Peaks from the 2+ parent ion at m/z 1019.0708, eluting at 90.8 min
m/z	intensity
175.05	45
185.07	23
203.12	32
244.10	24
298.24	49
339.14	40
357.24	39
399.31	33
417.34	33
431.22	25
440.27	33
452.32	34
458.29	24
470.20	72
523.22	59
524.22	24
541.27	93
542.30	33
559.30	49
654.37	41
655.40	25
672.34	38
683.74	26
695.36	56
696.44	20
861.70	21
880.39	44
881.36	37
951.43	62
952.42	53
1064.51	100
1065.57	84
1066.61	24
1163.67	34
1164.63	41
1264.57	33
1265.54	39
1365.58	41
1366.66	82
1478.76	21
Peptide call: TTLTAAITTVLAK[Carbamidomethyl]TYGGAAR
Est. probability: 90%
PTMs: carbamidomethylation on K13 | Theoretical neutral mass: 2036.1266 Da | Mass error: +0.2 ppm | Explained intensity: 59% | Bonds covered: 11 of 19 | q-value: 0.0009 | Measured neutral mass: 2036.127 Da | Order taken from the database: T4-A6, T14-Y15, G16-R20
Peak identities: 175.05 y1 or a2, 185.07 b2-H2O, 203.12 b2, 431.22 y5, 470.20 b5-H2O, 541.27 b6-H2O, 542.30 b6-H2O iso1, 559.30 b6, 654.37 b7-H2O, 672.34 b7, 683.74 y13²⁺, 695.36 y7, 696.44 y7 iso1, 861.70 y17²⁺, 880.39 y8, 951.43 y9, 1064.51 y10, 1065.57 y10 iso1, 1163.67 y11, 1264.57 y12, 1365.58 y13, 1478.76 y14

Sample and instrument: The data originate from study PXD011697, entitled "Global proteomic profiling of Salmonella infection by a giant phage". The specimen is from Salmonella phage SPN3US. Sample conditions: material: cells; medium: M9CA medium with glucose. The proteins had been digested by trypsin. The experiment used Orbitrap Fusion Lumos as its mass spectrometer. Fragment masses are of low resolution, good to about 0.5 m/z.